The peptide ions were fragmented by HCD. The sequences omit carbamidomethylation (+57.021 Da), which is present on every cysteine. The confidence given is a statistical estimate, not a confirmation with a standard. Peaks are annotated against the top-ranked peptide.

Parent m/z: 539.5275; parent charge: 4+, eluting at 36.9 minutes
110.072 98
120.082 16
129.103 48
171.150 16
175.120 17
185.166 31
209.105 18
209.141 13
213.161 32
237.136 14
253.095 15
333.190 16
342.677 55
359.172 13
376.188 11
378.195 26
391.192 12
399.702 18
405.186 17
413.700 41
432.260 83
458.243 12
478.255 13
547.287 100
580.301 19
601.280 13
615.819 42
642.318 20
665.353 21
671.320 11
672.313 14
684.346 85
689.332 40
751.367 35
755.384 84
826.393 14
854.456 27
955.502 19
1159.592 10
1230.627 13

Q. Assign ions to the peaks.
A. 175.120 = y1, 333.190 = y3, 432.260 = y4, 547.287 = y5, 684.346 = y6, 342.677 = y6²⁺, 755.384 = y7, 378.195 = y7²⁺, 854.456 = y8, 955.502 = y9, 478.255 = y9²⁺, 1159.592 = y11, 580.301 = y11²⁺, 1230.627 = y12, 615.819 = y12²⁺, 665.353 = y13²⁺, 689.332 = b7, 826.393 = b8, 413.700 = b8²⁺, 671.320 = b7-H2O, 672.313 = b7-NH3, 405.186 = b8-NH3²⁺, 642.318 = b13-H2O²⁺, 209.105 = int. AH, 209.141 = int. HV-CO, 237.136 = int. HV, 253.095 = int. HD, 110.072 = Imm-H, 120.082 = Imm-F

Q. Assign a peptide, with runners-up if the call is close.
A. {"KATDAMAHVAGFTVAHDVSAR": "high"}